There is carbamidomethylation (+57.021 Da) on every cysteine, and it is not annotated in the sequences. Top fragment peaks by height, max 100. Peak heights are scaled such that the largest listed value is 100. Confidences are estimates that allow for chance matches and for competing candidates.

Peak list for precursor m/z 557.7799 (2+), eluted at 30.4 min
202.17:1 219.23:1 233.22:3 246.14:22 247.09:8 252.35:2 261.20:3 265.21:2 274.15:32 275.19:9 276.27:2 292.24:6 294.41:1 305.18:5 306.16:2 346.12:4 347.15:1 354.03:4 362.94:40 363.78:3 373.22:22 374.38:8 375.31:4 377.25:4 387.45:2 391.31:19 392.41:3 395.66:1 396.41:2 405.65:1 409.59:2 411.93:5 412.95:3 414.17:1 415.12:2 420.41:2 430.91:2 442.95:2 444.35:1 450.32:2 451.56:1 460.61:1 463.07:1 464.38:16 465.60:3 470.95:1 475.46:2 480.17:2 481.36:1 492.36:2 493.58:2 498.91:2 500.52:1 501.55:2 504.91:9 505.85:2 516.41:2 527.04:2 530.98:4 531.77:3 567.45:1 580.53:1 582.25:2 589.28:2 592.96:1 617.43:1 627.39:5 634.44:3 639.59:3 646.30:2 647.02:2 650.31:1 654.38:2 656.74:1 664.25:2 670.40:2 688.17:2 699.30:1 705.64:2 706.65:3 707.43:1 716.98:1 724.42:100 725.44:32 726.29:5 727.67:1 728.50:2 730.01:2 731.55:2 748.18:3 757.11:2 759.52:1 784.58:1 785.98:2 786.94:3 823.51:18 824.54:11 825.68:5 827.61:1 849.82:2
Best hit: QYVPYSTTR (near certain)
PTMs: none
Elemental formula: C50H75N13O16
Error: -0.2 ppm
Explained intensity: 58%
Backbone bonds with an ion: 5 of 8
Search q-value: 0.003
Termini: one end was not made by the enzyme
Identified fragments: b2-H2O (274.15), b2 (292.24), y6 2+ (362.94), b3-H2O (373.22), y3 (377.25), b3 (391.31), b3 isotope (392.41), y4 (464.38), y5 (627.39), b5-NH3 (634.44), y6 (724.42), y6 isotope (725.44), y7 (823.51), y7 isotope (824.54)

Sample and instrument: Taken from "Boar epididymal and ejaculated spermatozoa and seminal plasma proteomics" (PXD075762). Species sampled: Sus scrofa domesticus. Recorded for this sample: strain: Pietrain; material: ejaculated spermatozoa; health: mature fertile; fraction: gel band 17; extract: SDS extraction, SDS-PAGE in-gel tryptic digest. Proteins were cut into peptides with trypsin. Fragmentation was carried out by CID, with LTQ Orbitrap Velos as the instrument. The fragment scans are low resolution (about ±0.5 m/z).